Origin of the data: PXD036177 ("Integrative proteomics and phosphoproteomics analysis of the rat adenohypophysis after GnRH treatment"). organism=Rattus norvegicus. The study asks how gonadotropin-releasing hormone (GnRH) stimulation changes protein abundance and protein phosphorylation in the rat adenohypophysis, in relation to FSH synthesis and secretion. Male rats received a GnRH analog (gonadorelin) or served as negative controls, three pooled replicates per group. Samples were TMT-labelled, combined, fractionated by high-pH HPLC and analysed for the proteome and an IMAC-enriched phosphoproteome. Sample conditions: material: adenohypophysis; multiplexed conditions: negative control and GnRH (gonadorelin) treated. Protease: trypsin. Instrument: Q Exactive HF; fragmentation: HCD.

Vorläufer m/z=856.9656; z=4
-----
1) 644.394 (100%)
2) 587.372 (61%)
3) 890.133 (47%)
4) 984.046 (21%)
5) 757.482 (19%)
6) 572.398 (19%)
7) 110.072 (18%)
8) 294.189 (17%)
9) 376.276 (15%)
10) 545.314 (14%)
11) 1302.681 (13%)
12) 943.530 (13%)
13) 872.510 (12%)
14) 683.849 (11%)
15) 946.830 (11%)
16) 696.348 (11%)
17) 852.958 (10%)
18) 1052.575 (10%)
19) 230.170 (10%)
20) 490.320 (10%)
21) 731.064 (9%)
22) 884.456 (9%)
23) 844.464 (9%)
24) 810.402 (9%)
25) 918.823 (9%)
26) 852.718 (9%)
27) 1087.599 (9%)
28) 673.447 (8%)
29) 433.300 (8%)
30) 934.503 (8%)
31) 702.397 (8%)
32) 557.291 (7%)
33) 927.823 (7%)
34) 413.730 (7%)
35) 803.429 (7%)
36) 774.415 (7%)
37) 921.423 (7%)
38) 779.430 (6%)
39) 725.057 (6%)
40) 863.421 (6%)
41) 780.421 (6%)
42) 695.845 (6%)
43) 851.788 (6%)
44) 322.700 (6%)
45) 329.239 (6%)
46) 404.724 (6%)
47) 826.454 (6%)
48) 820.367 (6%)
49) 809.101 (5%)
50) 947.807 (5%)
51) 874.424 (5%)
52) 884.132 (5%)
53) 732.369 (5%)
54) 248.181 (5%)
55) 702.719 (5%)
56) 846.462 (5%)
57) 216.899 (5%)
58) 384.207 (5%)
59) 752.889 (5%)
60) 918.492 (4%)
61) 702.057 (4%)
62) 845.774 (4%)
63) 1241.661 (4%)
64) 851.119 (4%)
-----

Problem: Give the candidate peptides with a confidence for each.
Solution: [+229.1629]-VSEPTTVPFDVRPGGVVHSFSQDIGPGGK[+229.1629]
Estimated confidence: 99%

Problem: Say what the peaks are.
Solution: 376.276 = y1+, 433.300 = y2+, 490.320 = y3+, 587.372 = y4+, 294.189 = y4++, 644.394 = y5+, 322.700 = y5++, 757.482 = y6+, 872.510 = y7+, 1087.599 = y9+, 1241.661 = y22++, 329.239 = b1+, 545.314 = b3+, 844.464 = b6+, 943.530 = b7+, 1302.681 = b10+, 779.430 = b12++, 934.503 = b16++, 984.046 = b17++, 1052.575 = b18++, 702.057 = b18+++, 731.064 = b19+++, 809.101 = b21+++, 851.788 = b22+++, 890.133 = b23+++, 927.823 = b24+++, 946.830 = b25+++, 826.454 = b6-H2O+, 852.718 = precursor-NH3++++, 110.072 = immonium H, 230.170 = whole tag, 702.397 = b18+++ isotope

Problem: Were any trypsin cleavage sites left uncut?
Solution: None were missed.

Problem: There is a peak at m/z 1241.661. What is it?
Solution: The peak at m/z 1241.661 is the ion y22++, which here means the last 22 residues (PFDVRPGGVVHSFSQDIGPGGK), charge 2+.

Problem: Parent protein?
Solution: Myeloid-derived growth factor (Mydgf, A0A8I5ZTQ0), residues 25 to 53.

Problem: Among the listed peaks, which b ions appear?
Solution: b1, b3, b6, b7, b10, b12, b16, b17, b18, b19, b21, b22, b23, b24 and b25.